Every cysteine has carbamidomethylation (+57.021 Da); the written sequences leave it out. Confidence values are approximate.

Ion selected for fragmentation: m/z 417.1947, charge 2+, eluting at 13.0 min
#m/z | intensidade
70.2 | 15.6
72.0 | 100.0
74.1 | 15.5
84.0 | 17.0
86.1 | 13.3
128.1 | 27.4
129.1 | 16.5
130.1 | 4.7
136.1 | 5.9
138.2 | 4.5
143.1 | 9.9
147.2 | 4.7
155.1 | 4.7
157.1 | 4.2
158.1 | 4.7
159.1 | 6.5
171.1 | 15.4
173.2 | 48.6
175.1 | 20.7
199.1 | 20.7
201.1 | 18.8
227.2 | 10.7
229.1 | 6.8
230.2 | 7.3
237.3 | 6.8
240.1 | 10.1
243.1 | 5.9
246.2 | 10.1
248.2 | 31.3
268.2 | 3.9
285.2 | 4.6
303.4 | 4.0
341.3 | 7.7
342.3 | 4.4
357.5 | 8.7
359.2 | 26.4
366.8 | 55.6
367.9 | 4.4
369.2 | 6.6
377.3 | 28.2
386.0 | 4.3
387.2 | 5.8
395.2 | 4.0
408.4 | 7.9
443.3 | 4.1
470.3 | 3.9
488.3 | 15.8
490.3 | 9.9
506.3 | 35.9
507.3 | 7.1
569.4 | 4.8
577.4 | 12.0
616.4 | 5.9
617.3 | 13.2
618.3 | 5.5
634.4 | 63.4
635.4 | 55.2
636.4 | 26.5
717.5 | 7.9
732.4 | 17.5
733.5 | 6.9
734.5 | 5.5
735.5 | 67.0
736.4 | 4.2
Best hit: TPEEMAR
Confidence: confident, 99%
Modifications: none
Calculated mass: 832.3749 Da
Mass error: -0.1 ppm
Matched intensity: 39%
Backbone bonds with an ion: 6 of 6
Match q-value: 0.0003
Neutral mass: 832.375 Da
Order not shown by the fragments: none
Peak annotations: 175.1 y1, 246.2 y2, 377.3 y3, 506.3 y4, 635.4 y5, 732.4 y6, 366.8 y6++, 199.1 b2, 157.1 y1-H2O, 158.1 y1-NH3, 359.2 y3-H2O, 488.3 y4-H2O, 617.3 y5-H2O, 74.1 a1, 171.1 a2, 70.2 P immonium, 507.3 y4 M+1, 636.4 y5 M+1, 733.5 y6 M+1

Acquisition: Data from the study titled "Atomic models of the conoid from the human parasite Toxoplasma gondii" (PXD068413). The material is from Toxoplasma gondii. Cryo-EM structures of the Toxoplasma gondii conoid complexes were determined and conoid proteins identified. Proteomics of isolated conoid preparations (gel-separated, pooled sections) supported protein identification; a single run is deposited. Peptides were produced with trypsin as the protease. Mass spectrometer used: Orbitrap Eclipse. Fragments were measured at unit resolution, so match them within 0.5 m/z.